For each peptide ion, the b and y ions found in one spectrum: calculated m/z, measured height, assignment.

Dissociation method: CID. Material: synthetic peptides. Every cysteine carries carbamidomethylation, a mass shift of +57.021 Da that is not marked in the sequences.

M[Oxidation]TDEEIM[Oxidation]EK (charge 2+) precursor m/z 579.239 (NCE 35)
249.090=0.25 [b2];
276.155=0.14 [y2];
333.162=0.01 [y5++];
364.117=0.10 [b3];
397.684=0.05 [y6++];
423.191=0.60 [y3];
455.197=0.26 [y7++];
493.160=0.24 [b4];
505.721=0.10 [y8++];
536.275=0.44 [y4];
622.202=0.20 [b5];
665.317=0.56 [y5];
735.287=0.21 [b6];
794.360=0.50 [y6];
882.322=0.11 [b7];
909.387=1.00 [y7];
1010.435=0.20 [y8];
1011.365=0.16 [b8]

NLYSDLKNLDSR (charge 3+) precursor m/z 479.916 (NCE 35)
175.119=0.01 [y1];
189.093=0.01 [y3++];
228.134=0.07 [b2];
245.635=0.01 [y4++];
262.151=0.05 [y2];
302.656=0.01 [y5++];
366.704=0.01 [y6++];
377.178=0.03 [y3];
391.198=0.03 [b3];
417.721=0.01 [b7++];
423.246=0.10 [y7++];
474.743=0.01 [b8++];
480.759=0.01 [y8++];
490.262=0.01 [y4];
524.275=0.11 [y9++];
531.285=0.01 [b9++];
588.798=0.02 [b10++];
593.257=0.02 [b5];
604.305=0.03 [y5];
605.807=1.00 [y10++];
632.314=0.01 [b11++];
662.349=0.02 [y11++];
706.341=0.01 [b6];
732.400=0.01 [y6];
834.436=0.01 [b7];
845.484=0.01 [y7];
948.479=0.01 [b8];
960.511=0.01 [y8];
1061.563=0.01 [b9]

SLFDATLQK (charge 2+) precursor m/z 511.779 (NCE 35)
147.113=0.01 [y1];
201.123=0.27 [b2];
275.171=0.02 [y2];
348.192=0.11 [b3];
388.255=0.03 [y3];
411.721=0.36 [y7++];
463.219=0.06 [b4];
468.263=0.01 [y8++];
489.303=0.14 [y4];
534.256=0.06 [b5];
560.340=0.09 [y5];
635.304=0.03 [b6];
675.367=0.23 [y6];
748.388=0.02 [b7];
822.436=1.00 [y7];
876.446=0.08 [b8]

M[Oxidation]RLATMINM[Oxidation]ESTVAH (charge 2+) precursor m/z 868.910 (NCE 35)
304.144=0.03 [b2];
326.182=0.10 [y3];
417.222=0.05 [b7++];
417.228=0.05 [b3];
427.230=0.08 [y4];
474.244=0.10 [b8++];
488.265=0.13 [b4];
509.237=0.02 [y9++];
514.262=0.24 [y5];
547.761=0.02 [b9++];
589.313=0.06 [b5];
612.283=0.10 [b10++];
625.281=0.08 [y11++];
643.305=0.10 [y6];
706.323=0.03 [b12++];
720.353=0.21 [b6];
755.857=0.12 [b13++];
791.375=0.40 [b14++];
795.392=0.10 [y14++];
833.437=0.47 [b7];
904.383=0.17 [y8];
947.480=0.12 [b8];
1017.467=0.07 [y9];
1094.516=0.09 [b9];
1148.507=0.07 [y10];
1223.558=0.18 [b10];
1249.555=0.04 [y11];
1310.590=0.05 [b11];
1320.592=0.03 [y12];
1411.638=0.12 [b12];
1433.676=0.04 [y13];
1510.706=0.44 [b13];
1581.743=1.00 [b14]